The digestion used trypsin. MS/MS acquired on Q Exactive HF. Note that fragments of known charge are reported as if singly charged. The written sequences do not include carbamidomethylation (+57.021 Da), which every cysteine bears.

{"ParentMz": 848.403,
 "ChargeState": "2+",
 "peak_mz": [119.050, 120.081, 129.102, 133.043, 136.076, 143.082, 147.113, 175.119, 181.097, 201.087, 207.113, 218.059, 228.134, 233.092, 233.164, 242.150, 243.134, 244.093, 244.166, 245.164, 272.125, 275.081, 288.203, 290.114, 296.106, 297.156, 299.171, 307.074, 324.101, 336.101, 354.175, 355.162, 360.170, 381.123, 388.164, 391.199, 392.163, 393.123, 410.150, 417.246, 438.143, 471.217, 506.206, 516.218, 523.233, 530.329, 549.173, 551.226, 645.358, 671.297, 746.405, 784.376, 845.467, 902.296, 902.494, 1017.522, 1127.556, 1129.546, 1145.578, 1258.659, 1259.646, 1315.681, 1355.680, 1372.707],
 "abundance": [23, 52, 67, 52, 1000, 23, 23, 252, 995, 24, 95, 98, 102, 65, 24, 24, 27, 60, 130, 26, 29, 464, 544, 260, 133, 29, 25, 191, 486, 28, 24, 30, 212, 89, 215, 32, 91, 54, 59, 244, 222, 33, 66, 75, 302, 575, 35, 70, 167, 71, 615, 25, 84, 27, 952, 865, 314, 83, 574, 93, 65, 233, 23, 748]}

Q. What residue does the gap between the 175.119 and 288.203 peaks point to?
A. The interval measures 113.084 and matches leucine or isoleucine (L/I), residue mass 113.084.

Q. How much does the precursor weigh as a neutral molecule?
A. 1694.791 Da, calculated as (m/z − 1.00728) × 2.

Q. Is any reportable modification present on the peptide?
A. Nope.

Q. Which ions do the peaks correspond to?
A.
m/z 133.043: immonium C(cam)
m/z 136.076: immonium Y
m/z 175.119: y1+
m/z 218.059: CG internal
m/z 228.134: GGL internal
m/z 242.150: LQ internal
m/z 243.134: IE internal
m/z 244.093: QD internal
m/z 272.125: DGV internal
m/z 275.081: CGG internal
m/z 288.203: y2+
m/z 296.106: a2+
m/z 299.171: GLQ internal
m/z 324.101: b2+
m/z 381.123: b3+
m/z 388.164: CGGL internal
m/z 410.150: a4+
m/z 417.246: y3+
m/z 438.143: b4+
m/z 523.233: a5+
m/z 530.329: y4+
m/z 551.226: b5+
m/z 645.358: y5+
m/z 746.405: y6+
m/z 845.467: y7+
m/z 902.494: y8+
m/z 1017.522: y9+
m/z 1145.578: y10+
m/z 1258.659: y11+
m/z 1315.681: y12+
m/z 1355.680: y13-NH3+
m/z 1372.707: y13+

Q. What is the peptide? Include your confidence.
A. YCGGLQDGVTDIELR (prob. 0.99)